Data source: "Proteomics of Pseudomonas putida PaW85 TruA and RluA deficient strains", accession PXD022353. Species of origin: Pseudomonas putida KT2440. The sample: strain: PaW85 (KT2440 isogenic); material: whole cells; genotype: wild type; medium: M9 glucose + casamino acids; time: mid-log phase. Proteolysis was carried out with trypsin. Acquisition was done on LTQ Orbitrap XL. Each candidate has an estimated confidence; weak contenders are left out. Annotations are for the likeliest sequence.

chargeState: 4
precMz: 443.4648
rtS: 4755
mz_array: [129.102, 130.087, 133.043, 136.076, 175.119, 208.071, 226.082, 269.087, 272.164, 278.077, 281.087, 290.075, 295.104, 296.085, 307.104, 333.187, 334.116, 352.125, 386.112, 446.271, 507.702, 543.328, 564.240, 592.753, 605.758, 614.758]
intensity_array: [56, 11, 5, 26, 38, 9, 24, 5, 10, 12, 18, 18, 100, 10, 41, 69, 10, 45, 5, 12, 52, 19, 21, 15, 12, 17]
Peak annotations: y1 +R = 175.12, y3 +TG = 333.19, y4 +I = 446.27, y5 +P = 543.33, y5^2 = 272.16, b8^2 = 507.70, b9^2 +L = 564.24, b10^2 +T = 614.76, b10-H2O^2 = 605.76, a1 = 133.04
Best candidate: C(+57.02)GDHC(+57.02)RVELTPITGR
Match confidence: 0.90
Elemental formula: C71H119N25O24S2 | Calculated mass: 1769.8301 Da | Error: -0.0 ppm | Bonds covered: 6 of 14 | Source protein: Pseudouridine synthase (rluA, A0A140FW29) | Location: 138-152 | Measured neutral mass: 1769.830 Da | Order taken from the database: C1-E8, T13-G14